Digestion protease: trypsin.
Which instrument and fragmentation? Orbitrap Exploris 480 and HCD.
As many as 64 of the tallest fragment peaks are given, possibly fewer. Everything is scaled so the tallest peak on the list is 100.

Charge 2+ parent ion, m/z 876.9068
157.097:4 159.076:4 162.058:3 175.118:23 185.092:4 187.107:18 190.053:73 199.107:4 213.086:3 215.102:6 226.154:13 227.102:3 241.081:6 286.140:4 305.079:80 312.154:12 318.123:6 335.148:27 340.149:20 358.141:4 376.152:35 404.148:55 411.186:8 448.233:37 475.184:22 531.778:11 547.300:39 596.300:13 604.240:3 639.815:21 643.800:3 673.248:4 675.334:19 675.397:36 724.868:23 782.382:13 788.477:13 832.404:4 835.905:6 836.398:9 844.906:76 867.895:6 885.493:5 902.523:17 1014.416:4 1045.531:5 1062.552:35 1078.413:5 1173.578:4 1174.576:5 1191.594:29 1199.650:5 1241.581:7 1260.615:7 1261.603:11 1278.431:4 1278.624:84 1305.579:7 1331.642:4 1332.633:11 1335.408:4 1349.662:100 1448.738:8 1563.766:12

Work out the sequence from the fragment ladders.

With m/z 876.9068 and charge 2+, the precursor has a neutral mass of 1751.799 Da.

The y series is read from the C-terminus and starts from water plus a proton (19.018):
y1 175.118: +156.100 = R
y2 335.148: +160.030 = C(+57.02)
y3 448.233: +113.085 = L/I
y4 547.300: +99.067 = V
y5 675.397: +128.097 = K
y6 788.477: +113.080 = L/I
y7 902.523: +114.046 = N
y8 1062.552: +160.029 = C(+57.02)
y9 1191.594: +129.042 = E
y10 1278.624: +87.030 = S
y11 1349.662: +71.038 = A
y12 1448.738: +99.076 = V
y13 1563.766: +115.028 = D
Delta mass, final y ion to intact peptide (MH+): 189.04 = M(+15.99) with the terminal +42.01

b series, read from the N-terminus, starting from a proton (1.007):
b1 190.053: +189.046 = M(+15.99) with the terminal +42.01
b2 305.079: +115.026 = D
b3 404.148: +99.069 = V
b4 475.184: +71.036 = A
b ion 1078.413: +603.229 = a gap of unknown composition
b ion 1305.579: +227.166 = a gap consistent with K + V
The last b ion falls 429.22 short of MH+ minus water, which corresponds to a gap of unknown composition

The peptide in the match is (+42.01)-M(+15.99)DVASEC(+57.02)NIKVIC(+57.02)R, at 1751.800 Da by calculation. These steps cannot tell L from I.

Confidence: 99%
Fragment annotation: int AS = 159.076; a1 = 162.058; y1 = 175.118; int DV-28 = 187.107; b1 = 190.053; int DV = 215.102; b2-64 = 241.081; int DVA = 286.140; b2 = 305.079; y2-17 = 318.123; y2 = 335.148; b3-64 = 340.149; a3 = 376.152; b3 = 404.148; b4-64 = 411.186; y3 = 448.233; b4 = 475.184; y8(2+) = 531.778; y4 = 547.300; y9(2+) = 596.300; y10(2+) = 639.815; b6-18 = 673.248; y11(2+) = 675.334; y5 = 675.397; y12(2+) = 724.868; y13(2+) = 782.382; y6 = 788.477; parent-64(2+) = 844.906; parent-18(2+) = 867.895; y7-17 = 885.493; y7 = 902.523; b9-64 = 1014.416; y8-17 = 1045.531; y8 = 1062.552; b9 = 1078.413; y9-18 = 1173.578; y9-17 = 1174.576; y9 = 1191.594; b11-64 = 1241.581; y10-18 = 1260.615; y10-17 = 1261.603; y10 = 1278.624; b11 = 1305.579; y11-18 = 1331.642; y11-17 = 1332.633; y11 = 1349.662; y12 = 1448.738; y13 = 1563.766